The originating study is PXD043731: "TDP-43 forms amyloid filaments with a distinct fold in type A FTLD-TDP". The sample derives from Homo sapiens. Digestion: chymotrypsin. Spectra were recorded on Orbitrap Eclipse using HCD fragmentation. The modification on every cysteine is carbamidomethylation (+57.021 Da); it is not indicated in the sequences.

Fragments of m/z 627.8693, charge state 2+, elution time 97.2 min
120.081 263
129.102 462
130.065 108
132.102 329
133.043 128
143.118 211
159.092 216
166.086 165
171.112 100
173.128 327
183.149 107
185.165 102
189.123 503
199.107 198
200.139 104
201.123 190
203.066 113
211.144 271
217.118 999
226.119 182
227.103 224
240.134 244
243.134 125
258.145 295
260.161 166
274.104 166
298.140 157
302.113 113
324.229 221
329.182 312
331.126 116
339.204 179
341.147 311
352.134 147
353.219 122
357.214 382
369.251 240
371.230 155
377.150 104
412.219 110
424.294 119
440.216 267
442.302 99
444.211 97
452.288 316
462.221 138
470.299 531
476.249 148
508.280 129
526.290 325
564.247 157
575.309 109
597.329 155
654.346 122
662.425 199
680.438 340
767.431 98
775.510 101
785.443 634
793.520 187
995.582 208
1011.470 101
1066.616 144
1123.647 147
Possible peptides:
  EKVIPLISDAGL 99%
Monoisotopic mass: 1253.7231 Da; Backbone bonds with an ion: 8 of 11; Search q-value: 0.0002; Protein: LETM1 domain-containing protein 1 (LETMD1, Q6P1Q0); Precursor neutral mass: 1253.724 Da; Order not fixed by the main ion series: E1-K2, P5-L6, S8-D9
Peak annotations: 132.102 (y1+) | 189.123 (y2+) | 260.161 (y3+) | 462.221 (y5+) | 575.309 (y6+) | 785.443 (y8+) | 258.145 (b2+) | 357.214 (b3+) | 470.299 (b4+) | 680.438 (b6+) | 793.520 (b7+) | 995.582 (b9+) | 1066.616 (b10+) | 1123.647 (b11+) | 171.112 (y2-H2O+) | 444.211 (y5-H2O+) | 767.431 (y8-H2O+) | 240.134 (b2-H2O+) | 339.204 (b3-H2O+) | 452.288 (b4-H2O+) | 662.425 (b6-H2O+) | 775.510 (b7-H2O+) | 442.302 (a4+) | 274.104 (internal-SDA) | 324.229 (internal-IPL) | 331.126 (internal-SDAG) | 526.290 (internal-PLISD) | 597.329 (internal-PLISDA)